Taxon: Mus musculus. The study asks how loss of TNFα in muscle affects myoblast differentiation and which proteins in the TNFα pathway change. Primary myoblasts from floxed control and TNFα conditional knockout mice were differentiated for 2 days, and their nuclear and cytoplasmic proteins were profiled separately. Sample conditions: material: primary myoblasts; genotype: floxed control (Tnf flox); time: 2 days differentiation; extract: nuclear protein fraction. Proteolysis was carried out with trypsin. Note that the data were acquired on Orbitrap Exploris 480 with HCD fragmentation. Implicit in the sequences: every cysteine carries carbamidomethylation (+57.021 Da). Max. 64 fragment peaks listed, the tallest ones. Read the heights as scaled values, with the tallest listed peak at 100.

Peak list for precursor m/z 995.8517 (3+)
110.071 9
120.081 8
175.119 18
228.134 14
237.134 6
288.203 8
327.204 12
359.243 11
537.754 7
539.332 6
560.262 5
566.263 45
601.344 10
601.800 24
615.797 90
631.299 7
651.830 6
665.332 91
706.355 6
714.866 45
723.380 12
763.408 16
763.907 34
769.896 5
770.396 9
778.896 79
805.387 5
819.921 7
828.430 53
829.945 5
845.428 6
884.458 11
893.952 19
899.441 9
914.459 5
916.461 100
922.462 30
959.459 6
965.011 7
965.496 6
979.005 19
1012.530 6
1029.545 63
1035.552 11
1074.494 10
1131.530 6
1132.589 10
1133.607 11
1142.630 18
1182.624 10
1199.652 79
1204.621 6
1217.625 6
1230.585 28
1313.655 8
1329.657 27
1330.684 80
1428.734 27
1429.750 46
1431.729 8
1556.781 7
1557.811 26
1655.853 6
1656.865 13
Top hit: HVDAHATLNDGVVVQVMGLLSNNNQALR
Estimated confidence: very high
Mods: none
Elemental formula: C126H209N41O41S
Calculated mass: 2984.5250 Da
Mass error: +2.8 ppm
Share of listed intensity explained: 86%
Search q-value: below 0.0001
From protein: Ras GTPase-activating protein-binding protein 1 (G3bp1, P97855)
Species: Mus musculus
Fragment assignments: 110.071 (Imm-H), 175.119 (y1), 228.134 (internal-LN), 237.134 (b2), 288.203 (y2), 327.204 (internal-VVQ), 359.243 (y3), 537.754 (b10²⁺), 560.262 (b5), 566.263 (b11²⁺), 601.344 (y5), 615.797 (b12²⁺), 631.299 (b6), 665.332 (b13²⁺), 706.355 (b14-NH3²⁺), 714.866 (b14²⁺), 769.896 (b15-H2O²⁺), 770.396 (b15-H2O²⁺+i), 778.896 (b15²⁺), 819.921 (b16-NH3²⁺), 828.430 (b16²⁺), 845.428 (b8), 893.952 (b17²⁺), 899.441 (y8-NH3), 916.461 (y8), 922.462 (b18²⁺), 959.459 (b9), 979.005 (b19²⁺), 1012.530 (y9-NH3), 1029.545 (y9), 1035.552 (b20²⁺), 1074.494 (b10), 1131.530 (b11), 1142.630 (y10), 1182.624 (y11-NH3), 1199.652 (y11), 1230.585 (b12), 1313.655 (y12-NH3), 1329.657 (b13), 1330.684 (y12), 1428.734 (b14), 1429.750 (y13), 1556.781 (b15), 1557.811 (y14), 1655.853 (b16)